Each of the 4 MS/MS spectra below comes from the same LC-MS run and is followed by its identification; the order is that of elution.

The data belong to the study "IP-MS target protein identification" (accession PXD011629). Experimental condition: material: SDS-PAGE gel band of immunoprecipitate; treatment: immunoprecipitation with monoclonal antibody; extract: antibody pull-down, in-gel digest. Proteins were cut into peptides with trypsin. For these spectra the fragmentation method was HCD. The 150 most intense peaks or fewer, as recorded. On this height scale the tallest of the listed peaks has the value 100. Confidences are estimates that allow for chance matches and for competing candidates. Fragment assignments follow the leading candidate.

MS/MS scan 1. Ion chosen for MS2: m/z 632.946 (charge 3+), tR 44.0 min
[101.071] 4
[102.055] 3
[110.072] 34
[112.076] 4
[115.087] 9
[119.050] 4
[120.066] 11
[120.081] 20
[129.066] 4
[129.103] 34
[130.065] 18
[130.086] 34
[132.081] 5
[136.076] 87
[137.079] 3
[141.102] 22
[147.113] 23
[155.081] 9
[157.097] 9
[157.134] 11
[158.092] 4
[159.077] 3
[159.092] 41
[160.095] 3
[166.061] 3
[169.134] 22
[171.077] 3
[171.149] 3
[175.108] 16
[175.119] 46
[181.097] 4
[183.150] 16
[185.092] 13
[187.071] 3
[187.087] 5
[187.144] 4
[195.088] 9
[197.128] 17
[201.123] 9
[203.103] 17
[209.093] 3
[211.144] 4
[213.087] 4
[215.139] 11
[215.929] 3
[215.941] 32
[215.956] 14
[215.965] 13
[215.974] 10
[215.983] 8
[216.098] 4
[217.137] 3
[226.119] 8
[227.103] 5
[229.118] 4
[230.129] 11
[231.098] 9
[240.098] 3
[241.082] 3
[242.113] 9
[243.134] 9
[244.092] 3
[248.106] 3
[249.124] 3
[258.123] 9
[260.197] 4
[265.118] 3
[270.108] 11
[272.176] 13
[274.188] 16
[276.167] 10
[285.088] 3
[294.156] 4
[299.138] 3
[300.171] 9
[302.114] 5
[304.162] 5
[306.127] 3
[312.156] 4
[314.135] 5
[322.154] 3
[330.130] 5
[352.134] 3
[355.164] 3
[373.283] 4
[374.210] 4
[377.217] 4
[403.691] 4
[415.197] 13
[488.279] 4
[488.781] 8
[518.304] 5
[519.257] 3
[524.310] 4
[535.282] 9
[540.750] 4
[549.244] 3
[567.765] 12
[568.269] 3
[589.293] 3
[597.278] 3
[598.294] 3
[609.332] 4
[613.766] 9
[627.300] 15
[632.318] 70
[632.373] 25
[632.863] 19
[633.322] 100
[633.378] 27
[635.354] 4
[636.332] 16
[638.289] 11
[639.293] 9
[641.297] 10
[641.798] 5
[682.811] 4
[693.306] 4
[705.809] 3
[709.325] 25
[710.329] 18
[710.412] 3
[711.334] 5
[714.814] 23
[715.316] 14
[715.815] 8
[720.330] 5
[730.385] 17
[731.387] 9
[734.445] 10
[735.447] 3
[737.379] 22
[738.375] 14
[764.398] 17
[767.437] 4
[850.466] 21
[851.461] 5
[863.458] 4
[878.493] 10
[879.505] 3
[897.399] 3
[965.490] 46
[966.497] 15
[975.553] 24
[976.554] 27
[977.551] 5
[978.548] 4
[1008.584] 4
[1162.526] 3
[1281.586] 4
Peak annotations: y1 +T 120.066, b2 +TT 203.103, b11 2+ 567.765, b12 +F 1281.586, b12 2+ 641.297, b13 2+ +M[+15.9949] 714.814, y1-H2O 102.055, y2-H2O 265.118, b2-H2O 185.092, b3-H2O 314.135, b6-H2O 627.300, b13-H2O 2+ 705.809, a2 175.108, EEA internal 330.130, GFM[+15.9949] internal 352.134, imm. H 110.072, imm. F 120.081, imm. Y 136.076, imm. W 159.092, imm. Y iso1 137.079, imm. W iso1 160.095, b11 2+ iso1 568.269, b12 2+ iso1 641.798, b13 2+ iso1 715.316, b13 2+ iso2 715.815
First choice: TTEEALHASHGFM[+15.9949]WYT - 90%
Chemical formula: C85H117N21O27S
Theoretical neutral mass: 1895.8148 Da
Backbone bonds with an ion: 5 of 15
Protein: NADH dehydrogenase [ubiquinone] 1 alpha subcomplex subunit 13 (NDUFA13, Q9P0J0)
Protein's organism: Homo sapiens
Likely also present: LWDLTTGTTTR, 2+, precursor 632.83. Ions: y1 175.119, y2 276.167, b2 300.171, y3 377.217, b3 415.197, y5 535.282, y6 636.332, y7 737.379, y8 850.466, y9 965.490

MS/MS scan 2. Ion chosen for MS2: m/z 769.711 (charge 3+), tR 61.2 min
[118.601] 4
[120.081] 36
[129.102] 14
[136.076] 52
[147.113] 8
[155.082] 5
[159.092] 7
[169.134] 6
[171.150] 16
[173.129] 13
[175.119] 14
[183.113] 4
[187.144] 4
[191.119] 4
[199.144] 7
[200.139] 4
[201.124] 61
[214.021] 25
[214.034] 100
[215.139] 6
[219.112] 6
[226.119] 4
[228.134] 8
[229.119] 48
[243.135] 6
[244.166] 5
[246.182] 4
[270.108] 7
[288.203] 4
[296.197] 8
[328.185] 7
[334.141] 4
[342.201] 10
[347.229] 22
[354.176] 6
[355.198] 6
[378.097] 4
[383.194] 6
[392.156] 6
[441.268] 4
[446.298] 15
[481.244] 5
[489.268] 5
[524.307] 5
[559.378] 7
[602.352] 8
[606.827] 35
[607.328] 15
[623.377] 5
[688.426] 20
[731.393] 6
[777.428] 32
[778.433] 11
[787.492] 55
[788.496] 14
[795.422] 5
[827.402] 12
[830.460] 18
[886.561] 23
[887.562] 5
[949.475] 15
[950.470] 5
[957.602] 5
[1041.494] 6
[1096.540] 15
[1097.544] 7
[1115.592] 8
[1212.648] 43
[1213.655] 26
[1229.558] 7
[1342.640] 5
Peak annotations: y1 +K 147.113, y2 +V 246.182, y3 +T 347.229, y4 +V 446.298, y5 +L 559.378, y6 +E 688.426, y7 +V 787.492, y8 +V 886.561, y9 +A 957.602, b2 +FA 219.112, b3 +D 334.141, y1-H2O 129.102, y4-NH3 2+ 215.139, a2 191.119, VVE internal 328.185, VEL internal 342.201, DDM[+15.9949] internal 378.097, YGGN internal 392.156, VVEL internal 441.268, imm. F 120.081, imm. Y 136.076, y7 iso1 788.496, y8 iso1 887.562
First choice: FADDM[+15.9949]YSLYGGNAVVELVTVK - 99%
Chemical formula: C104H159N23O34S
Theoretical neutral mass: 2306.1141 Da
Backbone bonds with an ion: 11 of 20
Protein: Renin receptor (ATP6AP2, O75787)
Protein's organism: Homo sapiens

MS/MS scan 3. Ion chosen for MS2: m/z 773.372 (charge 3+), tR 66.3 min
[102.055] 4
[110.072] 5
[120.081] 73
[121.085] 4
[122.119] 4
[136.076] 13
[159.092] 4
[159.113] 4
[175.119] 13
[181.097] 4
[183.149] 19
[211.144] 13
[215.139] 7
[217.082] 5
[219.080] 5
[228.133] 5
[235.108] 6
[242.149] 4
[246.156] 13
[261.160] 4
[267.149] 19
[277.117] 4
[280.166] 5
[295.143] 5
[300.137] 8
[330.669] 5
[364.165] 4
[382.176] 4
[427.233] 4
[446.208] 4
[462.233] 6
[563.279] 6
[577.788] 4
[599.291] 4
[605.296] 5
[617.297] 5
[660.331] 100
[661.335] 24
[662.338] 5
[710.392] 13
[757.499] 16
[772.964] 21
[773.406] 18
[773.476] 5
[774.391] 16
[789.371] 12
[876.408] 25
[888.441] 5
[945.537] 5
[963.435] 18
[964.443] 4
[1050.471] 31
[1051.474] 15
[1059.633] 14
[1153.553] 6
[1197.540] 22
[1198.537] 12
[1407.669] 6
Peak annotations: y1 +R 175.119, y2 +A 246.156, y4 +SE 462.233, y5 +T 563.279, y6 +P 660.331, y6 2+ 330.669, y7 +E 789.371, y8 +S 876.408, y9 +S 963.435, y10 +S 1050.471, y11 +F 1197.540, y13 +PI 1407.669, b2 +FF 295.143, b3 +S 382.176, b3-H2O 364.165, a2 267.149, PI-CO internal 183.149, PI internal 211.144, TL internal 215.139, SE internal 217.082, FS internal 235.108, IF internal 261.160, imm. E 102.055, imm. F 120.081, imm. W 159.092, imm. F iso1 121.085, y6 iso1 661.335, y6 iso2 662.338, y9 iso1 964.443, y10 iso1 1051.474, y11 iso1 1198.537
First choice: FFSWTLEPIFSSSEPTSEAR - 99%
Chemical formula: C107H152N24O34
Theoretical neutral mass: 2317.0903 Da
Backbone bonds with an ion: 13 of 19
Protein: Ubiquitin-associated domain-containing protein 2 (UBAC2, Q8NBM4)
Protein's organism: Homo sapiens

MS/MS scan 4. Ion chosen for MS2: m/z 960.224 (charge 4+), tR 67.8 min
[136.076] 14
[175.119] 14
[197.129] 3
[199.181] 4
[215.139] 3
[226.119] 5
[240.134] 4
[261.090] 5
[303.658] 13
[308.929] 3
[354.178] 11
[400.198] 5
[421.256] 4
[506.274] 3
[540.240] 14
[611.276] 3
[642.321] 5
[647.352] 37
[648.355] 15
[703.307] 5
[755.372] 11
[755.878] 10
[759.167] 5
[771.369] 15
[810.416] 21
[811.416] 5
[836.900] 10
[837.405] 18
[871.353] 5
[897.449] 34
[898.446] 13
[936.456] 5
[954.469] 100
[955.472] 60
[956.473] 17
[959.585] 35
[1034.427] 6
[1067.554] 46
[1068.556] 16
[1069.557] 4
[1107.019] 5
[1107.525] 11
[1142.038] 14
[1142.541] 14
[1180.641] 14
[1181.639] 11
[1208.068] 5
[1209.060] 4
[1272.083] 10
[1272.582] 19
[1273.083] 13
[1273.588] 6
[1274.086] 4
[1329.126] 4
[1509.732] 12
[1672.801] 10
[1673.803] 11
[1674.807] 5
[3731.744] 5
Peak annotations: y1 +R 175.119, y3 +FV 421.256, y5 +PE 647.352, y6 +Y 810.416, y7 +S 897.449, y8 +G 954.469, y9 +L 1067.554, y10 +L 1180.641, b3 +VYH 400.198, b5 +LE 642.321, b6 +E 771.369, b18 2+ 1107.525, y8-H2O 936.456, PQ internal 226.119, ME internal 261.090, PQQ internal 354.178, PQQAD internal 540.240, PQQADA internal 611.276, imm. Y 136.076, y5 iso1 648.355, y6 iso1 811.416, y7 iso1 898.446, y8 iso1 955.472, y8 iso2 956.473, y9 iso1 1068.556, y9 iso2 1069.557, y10 iso1 1181.639
First choice: VYHLEEPKC[+57.0215]LEIYPQQADAMELLLGSYPEFVR - 90%
Chemical formula: C175H265N41O52S2
Theoretical neutral mass: 3836.8794 Da
Backbone bonds with an ion: 12 of 31
Protein: Ribosomal oxygenase 1 (RIOX1, Q9H6W3)
Protein's organism: Homo sapiens